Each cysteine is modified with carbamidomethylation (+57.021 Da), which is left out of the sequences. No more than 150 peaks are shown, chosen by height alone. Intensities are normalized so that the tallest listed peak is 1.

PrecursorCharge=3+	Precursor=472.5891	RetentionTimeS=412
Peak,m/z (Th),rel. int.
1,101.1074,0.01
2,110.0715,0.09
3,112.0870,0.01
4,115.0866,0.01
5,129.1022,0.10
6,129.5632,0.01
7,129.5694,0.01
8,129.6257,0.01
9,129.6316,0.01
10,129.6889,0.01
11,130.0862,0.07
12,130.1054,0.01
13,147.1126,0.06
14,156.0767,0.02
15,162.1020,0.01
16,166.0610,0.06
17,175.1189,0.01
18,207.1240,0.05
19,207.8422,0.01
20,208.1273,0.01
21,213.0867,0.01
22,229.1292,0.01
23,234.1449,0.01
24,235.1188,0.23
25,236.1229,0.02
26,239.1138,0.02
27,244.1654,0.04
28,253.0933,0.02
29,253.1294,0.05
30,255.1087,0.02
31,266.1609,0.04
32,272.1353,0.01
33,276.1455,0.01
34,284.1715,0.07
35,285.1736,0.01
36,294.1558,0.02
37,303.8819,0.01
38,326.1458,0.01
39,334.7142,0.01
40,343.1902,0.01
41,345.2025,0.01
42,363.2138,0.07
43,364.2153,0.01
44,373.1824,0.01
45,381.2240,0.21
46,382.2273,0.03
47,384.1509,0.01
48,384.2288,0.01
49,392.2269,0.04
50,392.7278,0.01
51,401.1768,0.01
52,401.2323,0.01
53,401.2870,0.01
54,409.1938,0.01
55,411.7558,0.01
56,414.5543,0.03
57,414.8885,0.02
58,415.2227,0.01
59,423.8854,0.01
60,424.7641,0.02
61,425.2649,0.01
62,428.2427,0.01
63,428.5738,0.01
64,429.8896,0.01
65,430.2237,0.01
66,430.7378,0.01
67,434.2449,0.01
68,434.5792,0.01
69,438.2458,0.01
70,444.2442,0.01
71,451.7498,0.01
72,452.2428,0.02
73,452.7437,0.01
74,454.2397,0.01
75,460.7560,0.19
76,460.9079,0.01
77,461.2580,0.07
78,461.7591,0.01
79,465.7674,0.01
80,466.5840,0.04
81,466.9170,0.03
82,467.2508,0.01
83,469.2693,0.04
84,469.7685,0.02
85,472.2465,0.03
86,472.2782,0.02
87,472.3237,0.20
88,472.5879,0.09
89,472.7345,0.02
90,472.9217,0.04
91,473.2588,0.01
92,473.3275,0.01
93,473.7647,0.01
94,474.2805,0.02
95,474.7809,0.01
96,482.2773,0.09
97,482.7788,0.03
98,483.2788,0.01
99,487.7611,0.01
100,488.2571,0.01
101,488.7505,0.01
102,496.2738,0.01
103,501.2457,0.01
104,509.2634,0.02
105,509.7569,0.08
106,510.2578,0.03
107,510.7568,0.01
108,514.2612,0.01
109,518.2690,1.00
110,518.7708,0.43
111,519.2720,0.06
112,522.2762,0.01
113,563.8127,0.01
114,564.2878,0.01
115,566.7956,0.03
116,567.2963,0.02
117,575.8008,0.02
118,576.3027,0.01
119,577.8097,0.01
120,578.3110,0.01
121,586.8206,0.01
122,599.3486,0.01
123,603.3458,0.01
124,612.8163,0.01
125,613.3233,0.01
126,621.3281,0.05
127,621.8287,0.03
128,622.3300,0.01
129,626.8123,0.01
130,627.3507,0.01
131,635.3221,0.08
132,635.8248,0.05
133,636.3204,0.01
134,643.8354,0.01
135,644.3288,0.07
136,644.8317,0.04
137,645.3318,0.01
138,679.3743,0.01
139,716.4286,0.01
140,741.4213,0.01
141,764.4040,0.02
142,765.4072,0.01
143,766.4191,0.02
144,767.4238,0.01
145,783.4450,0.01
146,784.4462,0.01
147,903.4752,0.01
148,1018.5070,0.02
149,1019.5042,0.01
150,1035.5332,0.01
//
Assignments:
147.1126	y1
284.1715	y2
381.2240	y3
451.7498	y7^2+
434.2449	y10^3+
272.1353	b2
401.1768	b3
514.2612	b4
627.3507	b5
783.4450	b6
392.2269	b6^2+
460.7560	b7^2+
1035.5332	b8
518.2690	b8^2+
566.7956	b9^2+
635.3221	b10^2+
129.1022	y1-H2O
130.0862	y1-NH3
266.1609	y2-H2O
363.2138	y3-H2O
563.8127	y9-H2O^2+
255.1087	b2-NH3
384.1509	b3-NH3
766.4191	b6-NH3
903.4752	b7-NH3
452.2428	b7-NH3^2+
1018.5070	b8-NH3
509.2634	b8-H2O^2+
509.7569	b8-NH3^2+
626.8123	b10-NH3^2+
373.1824	a3
599.3486	a5
466.5840	prec-H2O^3+
472.5879	prec^3+
207.1240	PH-CO internal
213.0867	DP internal
235.1188	PH internal
253.0933	HD internal
409.1938	RHD internal
522.2762	LRHD internal
101.1074	K immonium
110.0715	H immonium
112.0870	R-NH3 immonium
208.1273	PH-CO internal 13C
236.1229	PH internal 13C
285.1736	y2 13C
364.2153	y3-H2O 13C
382.2273	y3 13C
392.7278	b6^2+ 13C
434.5792	y10^3+ 13C
452.7437	b7-NH3^2+ 13C
461.2580	b7^2+ 13C
461.7591	b7^2+ 13C2
466.9170	prec-H2O^3+ 13C
467.2508	prec-H2O^3+ 13C2
472.9217	prec^3+ 13C
473.2588	prec^3+ 13C2
510.2578	b8-NH3^2+ 13C
510.7568	b8-NH3^2+ 13C2
518.7708	b8^2+ 13C
519.2720	b8^2+ 13C2
567.2963	b9^2+ 13C
635.8248	b10^2+ 13C
636.3204	b10^2+ 13C2
767.4238	b6-NH3 13C
784.4462	b6 13C
1019.5042	b8-NH3 13C
Best match: DREILRHDPHK (confidence 0.99)
Modified residues: none
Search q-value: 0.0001
Species: Homo sapiens
Stretches of unproven order: none

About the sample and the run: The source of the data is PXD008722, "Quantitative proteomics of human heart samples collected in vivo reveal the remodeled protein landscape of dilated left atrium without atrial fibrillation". The origin of the sample is Homo sapiens. Sample details: material: right atrium biopsy; clinical group: mitral valve regurgitation; fraction: 6. For digestion, trypsin was used. Run on Q Exactive, fragmented with HCD.